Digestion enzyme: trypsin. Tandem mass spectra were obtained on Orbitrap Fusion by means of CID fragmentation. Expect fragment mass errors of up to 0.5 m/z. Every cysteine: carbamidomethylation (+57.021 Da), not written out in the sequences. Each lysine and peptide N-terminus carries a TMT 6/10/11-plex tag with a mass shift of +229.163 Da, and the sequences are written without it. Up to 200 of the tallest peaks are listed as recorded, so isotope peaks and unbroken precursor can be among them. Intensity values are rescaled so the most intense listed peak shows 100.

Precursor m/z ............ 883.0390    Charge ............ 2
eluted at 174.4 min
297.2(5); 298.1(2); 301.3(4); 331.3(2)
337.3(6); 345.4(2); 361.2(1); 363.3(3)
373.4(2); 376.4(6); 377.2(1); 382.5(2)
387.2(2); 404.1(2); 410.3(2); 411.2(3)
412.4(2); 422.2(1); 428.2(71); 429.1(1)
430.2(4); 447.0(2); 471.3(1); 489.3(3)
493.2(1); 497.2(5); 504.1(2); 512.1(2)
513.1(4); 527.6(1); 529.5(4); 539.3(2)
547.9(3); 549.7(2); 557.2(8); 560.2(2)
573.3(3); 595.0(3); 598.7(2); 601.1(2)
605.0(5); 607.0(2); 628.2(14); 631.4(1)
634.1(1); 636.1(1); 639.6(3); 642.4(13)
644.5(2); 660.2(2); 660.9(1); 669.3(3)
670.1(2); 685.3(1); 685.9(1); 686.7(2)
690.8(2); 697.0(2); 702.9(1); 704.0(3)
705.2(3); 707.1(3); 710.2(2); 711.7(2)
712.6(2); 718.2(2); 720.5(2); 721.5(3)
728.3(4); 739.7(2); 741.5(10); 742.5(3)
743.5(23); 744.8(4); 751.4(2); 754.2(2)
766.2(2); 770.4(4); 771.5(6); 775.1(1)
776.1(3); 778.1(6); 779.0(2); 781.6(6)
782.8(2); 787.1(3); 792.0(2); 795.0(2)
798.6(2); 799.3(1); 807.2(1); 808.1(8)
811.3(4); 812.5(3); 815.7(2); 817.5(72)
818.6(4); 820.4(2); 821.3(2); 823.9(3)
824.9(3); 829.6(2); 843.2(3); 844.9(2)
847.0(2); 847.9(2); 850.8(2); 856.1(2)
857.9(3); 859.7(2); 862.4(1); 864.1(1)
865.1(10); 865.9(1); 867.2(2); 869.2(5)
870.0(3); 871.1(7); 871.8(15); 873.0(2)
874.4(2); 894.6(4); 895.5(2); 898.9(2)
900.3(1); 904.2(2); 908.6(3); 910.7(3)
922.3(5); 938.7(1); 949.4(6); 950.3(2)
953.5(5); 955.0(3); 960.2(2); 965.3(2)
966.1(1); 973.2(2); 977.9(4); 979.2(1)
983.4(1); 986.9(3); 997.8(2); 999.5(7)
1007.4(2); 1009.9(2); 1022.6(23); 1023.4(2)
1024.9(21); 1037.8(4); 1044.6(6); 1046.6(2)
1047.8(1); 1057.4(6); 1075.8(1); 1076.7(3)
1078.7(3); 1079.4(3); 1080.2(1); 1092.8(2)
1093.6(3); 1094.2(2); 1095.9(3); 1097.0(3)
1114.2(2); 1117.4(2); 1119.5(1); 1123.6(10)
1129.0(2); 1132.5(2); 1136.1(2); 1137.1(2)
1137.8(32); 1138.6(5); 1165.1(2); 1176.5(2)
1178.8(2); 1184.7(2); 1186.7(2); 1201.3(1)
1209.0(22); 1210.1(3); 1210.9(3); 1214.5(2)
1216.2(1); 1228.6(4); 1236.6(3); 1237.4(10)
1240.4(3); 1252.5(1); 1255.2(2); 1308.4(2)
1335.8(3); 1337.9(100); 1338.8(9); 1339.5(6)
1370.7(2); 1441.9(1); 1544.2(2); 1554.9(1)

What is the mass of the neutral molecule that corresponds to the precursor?
The m/z less the proton mass (1.00728), all multiplied by 2, is 1764.063 Da.

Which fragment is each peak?
331.3 y3+; 428.2 y4+; 557.2 y5+; 628.2 y6+; 741.5 y7+; 1022.6 y10+; 1123.6 y11+; 1335.8 y13+; 430.2 b2+; 642.4 b4+; 743.5 b5+; 1024.9 b8+; 1137.8 b9+; 1209.0 b10+; 1337.9 b11+; 411.2 y4-NH3+; 908.6 y9-NH3+; 429.1 y4+ 13C; 742.5 y7+ 13C; 1023.4 y10+ 13C; 1210.1 b10+ 13C; 1338.8 b11+ 13C

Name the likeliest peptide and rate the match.
SIVLTPLAIAEPQAL 0.99

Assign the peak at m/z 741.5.
You are looking at y7+ at m/z 741.5, which corresponds to the last 7 residues (IAEPQAL), charge 1+.

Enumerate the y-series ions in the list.
y3, y4, y5, y6, y7, y10, y11 and y13.

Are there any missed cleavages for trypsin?
There are none.